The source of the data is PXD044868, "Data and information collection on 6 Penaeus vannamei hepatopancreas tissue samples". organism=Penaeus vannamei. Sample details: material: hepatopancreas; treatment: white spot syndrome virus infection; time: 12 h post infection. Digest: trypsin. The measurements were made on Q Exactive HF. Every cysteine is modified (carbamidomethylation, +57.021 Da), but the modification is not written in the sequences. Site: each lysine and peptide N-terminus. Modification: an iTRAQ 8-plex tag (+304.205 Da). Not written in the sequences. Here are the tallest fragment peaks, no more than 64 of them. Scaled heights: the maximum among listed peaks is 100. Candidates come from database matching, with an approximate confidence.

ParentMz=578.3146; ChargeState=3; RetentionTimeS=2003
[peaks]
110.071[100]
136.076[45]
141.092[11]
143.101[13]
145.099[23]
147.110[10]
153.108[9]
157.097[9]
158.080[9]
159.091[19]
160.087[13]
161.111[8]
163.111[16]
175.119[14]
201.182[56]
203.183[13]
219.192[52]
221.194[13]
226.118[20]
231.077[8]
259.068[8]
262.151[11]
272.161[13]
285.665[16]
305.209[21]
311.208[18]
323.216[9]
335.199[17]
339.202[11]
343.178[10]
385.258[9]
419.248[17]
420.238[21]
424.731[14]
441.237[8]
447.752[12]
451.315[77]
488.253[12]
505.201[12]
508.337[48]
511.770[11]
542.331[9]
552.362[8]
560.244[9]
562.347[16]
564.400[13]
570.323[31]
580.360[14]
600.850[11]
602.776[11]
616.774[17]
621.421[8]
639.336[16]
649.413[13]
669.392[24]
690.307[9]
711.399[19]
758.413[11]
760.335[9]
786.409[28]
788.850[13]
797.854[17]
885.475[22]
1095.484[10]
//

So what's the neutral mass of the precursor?
1731.922 Da, the result of (m/z minus 1.00728) times 3.

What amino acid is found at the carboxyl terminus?
Lysine, i.e. K.

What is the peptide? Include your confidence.
- NYGFVHMEK | almost certain

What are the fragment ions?
immonium H at 110.071 | immonium Y at 136.076 | b_1 at 419.248 | y_4 2+ at 424.731 | y_1 at 451.315 | b_6 2+ at 511.770 | y_2-H2O at 562.347 | y_2 at 580.360 | b_3 at 639.336 | y_3 at 711.399 | a_4 at 758.413 | b_4 at 786.409 | b_5 at 885.475

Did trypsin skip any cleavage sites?
No, none.